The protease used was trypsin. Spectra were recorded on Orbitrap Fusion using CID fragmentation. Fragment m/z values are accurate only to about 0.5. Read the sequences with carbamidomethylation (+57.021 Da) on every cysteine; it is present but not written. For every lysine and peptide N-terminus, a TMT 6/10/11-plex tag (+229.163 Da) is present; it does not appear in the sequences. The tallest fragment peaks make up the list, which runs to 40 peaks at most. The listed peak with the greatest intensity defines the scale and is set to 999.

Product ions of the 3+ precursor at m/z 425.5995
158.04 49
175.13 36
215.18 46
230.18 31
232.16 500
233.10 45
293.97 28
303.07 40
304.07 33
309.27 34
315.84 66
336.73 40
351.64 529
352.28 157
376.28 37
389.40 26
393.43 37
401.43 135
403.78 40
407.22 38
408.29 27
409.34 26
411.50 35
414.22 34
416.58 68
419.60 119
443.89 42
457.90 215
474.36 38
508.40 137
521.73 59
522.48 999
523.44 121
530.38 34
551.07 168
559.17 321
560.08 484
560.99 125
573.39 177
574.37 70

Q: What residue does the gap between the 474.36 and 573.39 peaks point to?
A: Spacing 99.03 -> valine (V), residue mass 99.07.

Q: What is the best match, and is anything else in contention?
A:
1) KDVLEGR | 0.99

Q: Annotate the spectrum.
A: 175.13 is y1 +R; 232.16 is y2 +G; 474.36 is y4 +LE; 573.39 is y5 +V; 351.64 is b2 2+ +KD; 401.43 is b3 2+ +V; 457.90 is b4 2+ +L; 522.48 is b5 2+ +E; 551.07 is b6 2+ +G; 419.60 is precursor-H2O 3+; 574.37 is y5 isotope

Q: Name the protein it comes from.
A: Tyrosine-protein phosphatase non-receptor type 14 (PTPN14, Q15678), residues 124 to 130.

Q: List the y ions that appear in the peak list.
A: y1, y2, y4 and y5.